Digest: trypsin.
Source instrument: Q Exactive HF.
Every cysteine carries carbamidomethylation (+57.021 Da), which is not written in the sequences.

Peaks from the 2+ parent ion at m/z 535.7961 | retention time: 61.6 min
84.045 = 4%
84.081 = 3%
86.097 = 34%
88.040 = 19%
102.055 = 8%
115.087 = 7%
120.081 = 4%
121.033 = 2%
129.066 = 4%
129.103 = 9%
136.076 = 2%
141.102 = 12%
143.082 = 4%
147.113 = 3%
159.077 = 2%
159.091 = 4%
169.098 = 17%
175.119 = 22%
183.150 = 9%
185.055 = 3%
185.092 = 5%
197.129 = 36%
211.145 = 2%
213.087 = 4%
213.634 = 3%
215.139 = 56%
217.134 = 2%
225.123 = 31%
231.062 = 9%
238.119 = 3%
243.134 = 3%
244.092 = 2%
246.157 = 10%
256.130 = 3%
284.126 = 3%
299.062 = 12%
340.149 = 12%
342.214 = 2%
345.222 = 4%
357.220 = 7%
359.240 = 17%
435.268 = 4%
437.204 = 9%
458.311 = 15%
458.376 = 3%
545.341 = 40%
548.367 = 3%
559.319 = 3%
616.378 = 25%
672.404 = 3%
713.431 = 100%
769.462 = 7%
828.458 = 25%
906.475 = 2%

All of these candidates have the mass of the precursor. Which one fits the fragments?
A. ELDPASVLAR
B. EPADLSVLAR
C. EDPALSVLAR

It is A, ELDPASVLAR.

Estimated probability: 99%
Fragment ions: [(175.119, "y1 +R"), (246.157, "y2 +A"), (359.240, "y3 +L"), (458.311, "y4 +V"), (545.341, "y5 +S"), (616.378, "y6 +A"), (713.431, "y7 +P"), (357.220, "y7++"), (828.458, "y8 +D"), (243.134, "b2 +EL"), (342.214, "y3-NH3"), (225.123, "b2-H2O"), (340.149, "b3-H2O"), (437.204, "b4-H2O"), (102.055, "a1"), (215.139, "a2"), (141.102, "internal PA-CO"), (159.077, "internal AS"), (169.098, "internal PA"), (185.092, "internal DP-CO"), (213.087, "internal DP"), (238.119, "internal PAS-H2O"), (256.130, "internal PAS"), (284.126, "internal DPA"), (84.045, "imm E-H2O"), (86.097, "imm L/I"), (88.040, "imm D")]